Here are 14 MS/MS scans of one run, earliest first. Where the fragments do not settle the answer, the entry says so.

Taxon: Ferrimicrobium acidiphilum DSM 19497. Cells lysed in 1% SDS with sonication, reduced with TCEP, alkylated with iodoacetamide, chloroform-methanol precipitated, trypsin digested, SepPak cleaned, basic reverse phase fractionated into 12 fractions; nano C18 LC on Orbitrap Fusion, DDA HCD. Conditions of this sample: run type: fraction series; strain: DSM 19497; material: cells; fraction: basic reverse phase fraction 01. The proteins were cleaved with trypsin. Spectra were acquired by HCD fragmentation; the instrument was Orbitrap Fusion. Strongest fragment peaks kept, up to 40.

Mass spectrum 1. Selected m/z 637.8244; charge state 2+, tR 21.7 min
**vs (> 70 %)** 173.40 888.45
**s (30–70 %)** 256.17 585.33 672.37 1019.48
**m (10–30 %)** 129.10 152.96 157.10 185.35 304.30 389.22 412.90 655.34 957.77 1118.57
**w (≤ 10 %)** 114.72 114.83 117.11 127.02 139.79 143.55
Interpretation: GVVMSESPVNQK
Confidence: 0.99
Calculated monoisotopic mass: 1273.6336 Da | Neutral mass: 1273.634 Da
Fragment ions: 129.10: a2; 157.10: b2; 256.17: b3; 389.22: y3; 585.33: y5; 655.34: y6-NH3; 672.37: y6; 888.45: y8; 1019.48: y9

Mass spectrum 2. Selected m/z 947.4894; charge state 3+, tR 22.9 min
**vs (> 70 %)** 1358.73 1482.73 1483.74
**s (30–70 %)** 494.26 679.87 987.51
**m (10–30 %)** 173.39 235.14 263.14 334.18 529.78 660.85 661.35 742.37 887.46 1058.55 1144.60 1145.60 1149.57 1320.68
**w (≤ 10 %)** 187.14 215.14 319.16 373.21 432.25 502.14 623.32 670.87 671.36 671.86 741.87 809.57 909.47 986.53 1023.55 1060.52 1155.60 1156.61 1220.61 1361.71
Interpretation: no reliable match
Neutral mass: 2839.446 Da

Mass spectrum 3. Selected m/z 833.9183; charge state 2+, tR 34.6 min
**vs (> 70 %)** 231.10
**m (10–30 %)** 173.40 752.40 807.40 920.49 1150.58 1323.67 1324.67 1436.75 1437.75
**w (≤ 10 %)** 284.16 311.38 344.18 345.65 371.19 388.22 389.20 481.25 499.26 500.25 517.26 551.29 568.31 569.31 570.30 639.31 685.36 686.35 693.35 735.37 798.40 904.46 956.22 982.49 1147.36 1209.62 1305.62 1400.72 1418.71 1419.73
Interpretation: TSLSQPAPSPTAANLPD
Confidence: 0.90
Calculated monoisotopic mass: 1665.8210 Da | Neutral mass: 1665.822 Da
Fragment ions: 231.10: y2; 284.16: b3-H2O; 344.18: y3; 371.19: b4-H2O; 389.20: b4; 499.26: b5-H2O; 517.26: b5; 551.29: int PAPSPT; 568.31: int PTAANL; 685.36: b7; 798.40: y8; 982.49: y10; 1150.58: y12; 1209.62: b13; 1323.67: b14; 1324.67: b14 isotope; 1418.71: b15-H2O; 1419.73: b15-NH3; 1436.75: b15; 1437.75: b15 isotope

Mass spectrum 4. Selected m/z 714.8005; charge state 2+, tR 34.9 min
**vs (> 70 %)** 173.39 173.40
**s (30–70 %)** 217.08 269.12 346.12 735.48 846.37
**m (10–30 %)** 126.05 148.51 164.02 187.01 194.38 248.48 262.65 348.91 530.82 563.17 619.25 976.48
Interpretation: SEELC[Carbamidomethyl]QVDAQSY
Confidence: 0.85
Calculated monoisotopic mass: 1427.5875 Da | Neutral mass: 1427.586 Da
Fragment ions: 217.08: b2; 269.12: y2; 346.12: b3; 619.25: b5; 846.37: b7

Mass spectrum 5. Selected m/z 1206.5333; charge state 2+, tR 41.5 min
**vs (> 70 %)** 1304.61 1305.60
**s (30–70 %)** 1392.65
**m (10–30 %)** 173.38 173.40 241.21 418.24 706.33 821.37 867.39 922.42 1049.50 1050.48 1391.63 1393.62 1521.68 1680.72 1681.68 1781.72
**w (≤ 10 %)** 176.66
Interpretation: LVNGVM[Oxidation]TC[Carbamidomethyl]ESPGTGATN[Deamidated]C[Carbamidomethyl]GAGVSR
Confidence: 0.90
Calculated monoisotopic mass: 2411.0515 Da | Neutral mass: 2411.052 Da
Fragment ions: 418.24: y4; 706.33: y7; 821.37: y8; 922.42: y9; 1050.48: y11; 1305.60: y14; 1392.65: y15; 1521.68: y16; 1681.68: y17

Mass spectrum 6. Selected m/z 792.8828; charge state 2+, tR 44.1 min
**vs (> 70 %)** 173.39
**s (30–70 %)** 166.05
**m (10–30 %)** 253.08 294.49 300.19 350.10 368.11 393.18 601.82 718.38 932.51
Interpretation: VISLQTYANNIDSM[Oxidation]
Confidence: 0.85
Calculated monoisotopic mass: 1583.7501 Da | Neutral mass: 1583.751 Da
Fragment ions: 166.05: y1; 253.08: y2; 300.19: b3; 350.10: y3-H2O; 368.11: y3; 393.18: int QTY

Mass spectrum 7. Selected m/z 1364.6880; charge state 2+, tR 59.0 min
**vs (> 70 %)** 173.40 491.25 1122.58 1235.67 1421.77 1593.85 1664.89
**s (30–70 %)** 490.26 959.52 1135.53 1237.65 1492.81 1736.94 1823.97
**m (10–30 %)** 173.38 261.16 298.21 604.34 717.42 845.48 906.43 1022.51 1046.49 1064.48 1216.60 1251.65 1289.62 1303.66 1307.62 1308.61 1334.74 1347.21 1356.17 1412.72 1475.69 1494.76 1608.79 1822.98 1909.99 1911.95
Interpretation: LIAYN[Deamidated]DQSSAATASVLYNQLITQ[Deamidated]NK
Confidence: 0.55
Lower-ranked matches: LIAYNDQ[Deamidated]SSAATASVLYNQLITQ[Deamidated]NK, 0.35
Neutral mass: 2727.361 Da
Fragment ions for the leading candidate: 261.16: y2; 298.21: b3; 491.25: y4; 604.34: y5; 717.42: y6; 845.48: y7; 906.43: b8; 959.52: y8; 1046.49: b10-H2O; 1064.48: b10; 1122.58: y9; 1135.53: b11; 1235.67: y10; 1289.62: b13-H2O; 1307.62: b13; 1334.74: y11; 1356.17: parent-NH3++; 1421.77: y12; 1475.69: b15-H2O; 1492.81: y13; 1593.85: y14; 1664.89: y15; 1822.98: y17; 1823.97: y17 isotope; 1909.99: y18

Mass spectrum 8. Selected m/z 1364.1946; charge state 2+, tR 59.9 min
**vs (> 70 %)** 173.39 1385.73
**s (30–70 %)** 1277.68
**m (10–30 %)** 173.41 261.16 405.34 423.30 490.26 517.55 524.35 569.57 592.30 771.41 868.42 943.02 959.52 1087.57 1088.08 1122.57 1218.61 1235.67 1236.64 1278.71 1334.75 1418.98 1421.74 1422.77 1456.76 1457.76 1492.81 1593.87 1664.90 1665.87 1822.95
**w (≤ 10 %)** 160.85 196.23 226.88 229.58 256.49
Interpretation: LIAYNDQSSAATASVLYNQ[Deamidated]LITQNK
Confidence: 0.50
Lower-ranked matches: LIAYNDQSSAATASVLYN[Deamidated]QLITQNK, 0.35
Neutral mass: 2726.375 Da
Fragment ions for the leading candidate: 261.16: y2; 490.26: y4; 959.52: y8; 1122.57: y9; 1235.67: y10; 1334.75: y11; 1421.74: y12; 1492.81: y13; 1593.87: y14; 1664.90: y15; 1822.95: y17

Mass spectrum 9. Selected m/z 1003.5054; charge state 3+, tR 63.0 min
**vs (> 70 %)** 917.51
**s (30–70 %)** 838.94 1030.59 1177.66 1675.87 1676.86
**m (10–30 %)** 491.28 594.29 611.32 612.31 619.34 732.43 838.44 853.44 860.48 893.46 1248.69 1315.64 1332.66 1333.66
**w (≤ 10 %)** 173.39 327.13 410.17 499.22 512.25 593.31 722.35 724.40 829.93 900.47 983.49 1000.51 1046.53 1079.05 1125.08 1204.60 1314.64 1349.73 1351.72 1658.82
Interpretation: ATNPGAVLEFGFQPN[Deamidated]DTAFLGQLQSSGIK
Confidence: 0.75
Lower-ranked matches: ATNPGAVLEFGFQ[Deamidated]PNDTAFLGQLQSSGIK, 0.20
Neutral mass: 3007.494 Da
Fragment ions for the leading candidate: 491.28: y5; 512.25: b6; 593.31: b7-H2O; 594.29: b7-NH3; 611.32: b7; 619.34: y6; 724.40: b8; 732.43: y7; 829.93: y16-H2O++; 853.44: b9; 860.48: y8; 900.47: y9-NH3; 917.51: y9; 983.49: b10-NH3; 1000.51: b10; 1030.59: y10; 1177.66: y11; 1204.60: b12; 1248.69: y12; 1314.64: b13-H2O; 1315.64: b13-NH3; 1332.66: b13; 1333.66: b13 isotope; 1676.86: y16

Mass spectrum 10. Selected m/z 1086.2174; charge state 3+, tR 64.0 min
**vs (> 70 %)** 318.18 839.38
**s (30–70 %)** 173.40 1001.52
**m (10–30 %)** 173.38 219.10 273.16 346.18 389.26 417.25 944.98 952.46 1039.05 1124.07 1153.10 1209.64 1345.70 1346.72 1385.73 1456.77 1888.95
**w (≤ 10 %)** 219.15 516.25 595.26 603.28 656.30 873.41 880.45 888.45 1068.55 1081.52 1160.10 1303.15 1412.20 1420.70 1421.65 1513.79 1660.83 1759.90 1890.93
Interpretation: AVFVPNASYSGPVKPSLSQFVELPFTSTSAE
Confidence: 0.90
Calculated monoisotopic mass: 3255.6340 Da | Neutral mass: 3255.630 Da
Fragment ions: 219.10: y2; 318.18: b3; 346.18: int PFT; 389.26: a4; 417.25: b4; 595.26: y6; 839.38: y8; 952.46: y9; 1039.05: b20++; 1081.52: y10; 1153.10: b22++; 1209.64: b23++; 1412.20: y27-NH3++; 1420.70: y27++

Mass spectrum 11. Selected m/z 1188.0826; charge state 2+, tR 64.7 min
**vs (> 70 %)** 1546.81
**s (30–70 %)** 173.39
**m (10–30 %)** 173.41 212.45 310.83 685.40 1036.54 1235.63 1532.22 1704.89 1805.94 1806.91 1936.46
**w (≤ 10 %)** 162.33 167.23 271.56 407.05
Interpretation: FMYQTGTPTLQAQ[Deamidated]VEAFATAAK
Confidence: 0.50
Neutral mass: 2374.151 Da
Fragment ions: 1036.54: y10; 1235.63: y12; 1546.81: y15; 1704.89: y17; 1805.94: y18

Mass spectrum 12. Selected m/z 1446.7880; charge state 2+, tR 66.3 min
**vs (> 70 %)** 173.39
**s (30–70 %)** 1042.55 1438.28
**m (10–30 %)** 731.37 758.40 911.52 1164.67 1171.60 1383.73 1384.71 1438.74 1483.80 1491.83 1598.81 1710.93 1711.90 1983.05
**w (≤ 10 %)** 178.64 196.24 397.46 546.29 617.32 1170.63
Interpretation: LGQSQLLGLGTILDVGGVQ[Deamidated]PLTNALNDGK
Confidence: 0.85
Calculated monoisotopic mass: 2891.5604 Da | Neutral mass: 2891.561 Da
Fragment ions: 546.29: y5; 617.32: y6; 731.37: y7; 1042.55: y10; 1164.67: b12-NH3; 1171.60: y11; 1384.71: y14; 1438.28: parent-NH3++; 1483.80: y15; 1491.83: b15-NH3; 1598.81: y16; 1711.90: y17; 1983.05: y20

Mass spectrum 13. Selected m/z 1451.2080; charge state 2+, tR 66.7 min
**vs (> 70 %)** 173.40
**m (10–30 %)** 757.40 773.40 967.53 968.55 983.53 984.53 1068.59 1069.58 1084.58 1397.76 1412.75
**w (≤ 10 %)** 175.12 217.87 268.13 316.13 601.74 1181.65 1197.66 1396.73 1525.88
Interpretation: SYSPTWFTYNELSQITPLPIAW[Oxidation]DR
Confidence: 0.30
Lower-ranked matches: SYSPTWFTYNELSQITP[Oxidation]LPIAWDR, 0.05; SYSPTWFTYNELSQITPLP[Oxidation]IAWDR, 0.05
Neutral mass: 2900.401 Da
Fragment ions for the leading candidate: 175.12: y1; 773.40: y6; 983.53: y8; 1084.58: y9; 1197.66: y10; 1412.75: y12

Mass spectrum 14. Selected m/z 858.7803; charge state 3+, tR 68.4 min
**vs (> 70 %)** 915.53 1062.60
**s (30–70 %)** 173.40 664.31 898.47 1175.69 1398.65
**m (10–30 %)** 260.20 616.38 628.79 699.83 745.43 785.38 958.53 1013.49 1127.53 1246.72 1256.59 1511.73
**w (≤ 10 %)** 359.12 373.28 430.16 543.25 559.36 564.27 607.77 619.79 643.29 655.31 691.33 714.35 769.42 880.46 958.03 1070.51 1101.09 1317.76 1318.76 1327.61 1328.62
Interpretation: EDLREAALN[Deamidated]GGEAAIFGLEGWLLK picked at isotope +1
Confidence: 0.90
Calculated monoisotopic mass: 2572.3173 Da | Neutral mass: 2573.319 Da (M+1 peak)
Fragment ions: 260.20: y2; 359.12: int N[Deamidated]GGE; 373.28: y3; 559.36: y4; 564.27: b11++; 616.38: y5; 619.79: b12-H2O++; 628.79: b12++; 655.31: b13-H2O++; 664.31: b13++; 691.33: b14-NH3++; 699.83: b14++; 714.35: b6; 745.43: y6; 785.38: b7; 880.46: b8-H2O; 898.47: b8; 915.53: y8; 1013.49: b9; 1062.60: y9; 1070.51: b10; 1127.53: b11; 1175.69: y10; 1246.72: y11; 1256.59: b12; 1317.76: y12; 1318.76: y12 isotope; 1327.61: b13; 1328.62: b13 isotope; 1398.65: b14; 1511.73: b15